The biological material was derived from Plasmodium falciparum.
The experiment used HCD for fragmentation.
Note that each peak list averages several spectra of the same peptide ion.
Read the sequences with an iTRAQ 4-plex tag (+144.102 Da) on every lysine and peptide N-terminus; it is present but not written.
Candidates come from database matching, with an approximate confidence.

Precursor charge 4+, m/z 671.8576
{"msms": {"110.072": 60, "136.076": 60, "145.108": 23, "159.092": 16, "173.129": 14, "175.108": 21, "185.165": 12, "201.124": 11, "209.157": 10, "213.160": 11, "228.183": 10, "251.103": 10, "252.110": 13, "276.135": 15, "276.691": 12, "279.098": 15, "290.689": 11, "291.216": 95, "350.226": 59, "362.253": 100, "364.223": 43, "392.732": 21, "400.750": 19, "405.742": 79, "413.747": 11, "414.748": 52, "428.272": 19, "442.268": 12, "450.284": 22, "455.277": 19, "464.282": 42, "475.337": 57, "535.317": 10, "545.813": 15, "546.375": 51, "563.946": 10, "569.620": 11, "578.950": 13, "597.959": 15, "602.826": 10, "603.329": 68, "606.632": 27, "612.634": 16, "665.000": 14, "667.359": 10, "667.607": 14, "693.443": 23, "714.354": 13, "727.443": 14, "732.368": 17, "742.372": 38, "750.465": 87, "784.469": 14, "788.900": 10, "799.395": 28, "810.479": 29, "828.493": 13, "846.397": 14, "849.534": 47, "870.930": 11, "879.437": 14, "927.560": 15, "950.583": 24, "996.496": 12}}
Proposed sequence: KYFTVYDYDNHTVGFALAK, 99%
Molecular formula: C119[13C]9H186N27[15N]3O33
Theoretical neutral mass: 2683.4012 Da
Source protein: Plasmepsin III (PMIII, Q8IM15)
Protein positions: 431-449
Protein's organism: Plasmodium falciparum
Residues whose order the peaks leave open: Y8-D9
What each peak is:
110.072,immonium H
136.076,immonium Y
145.108,intact tag
173.129,internal-TV-CO
201.124,internal-TV
209.157,b1^2
251.103,internal-YD-CO
252.110,internal-NH
276.135,internal-GFA
279.098,internal-YD
290.689,b2^2
291.216,y1
362.253,y2
364.223,b3^2
405.742,b4-H2O^2
414.748,b4^2
455.277,b5-H2O^2
464.282,b5^2
475.337,y3
535.317,y9-H2O^2
545.813,b6^2
546.375,y4
578.950,b11^3
603.329,b7^2
612.634,b12^3
667.359,precursor-H2O^4
667.607,precursor-NH3^4
693.443,y5
727.443,b3
742.372,b9^2
750.465,y6
788.900,y13-H2O^2
799.395,b10^2
810.479,b4-H2O
828.493,b4
849.534,y7
870.930,y14-NH3^2
879.437,y14^2
927.560,b5
950.583,y8
996.496,b14^2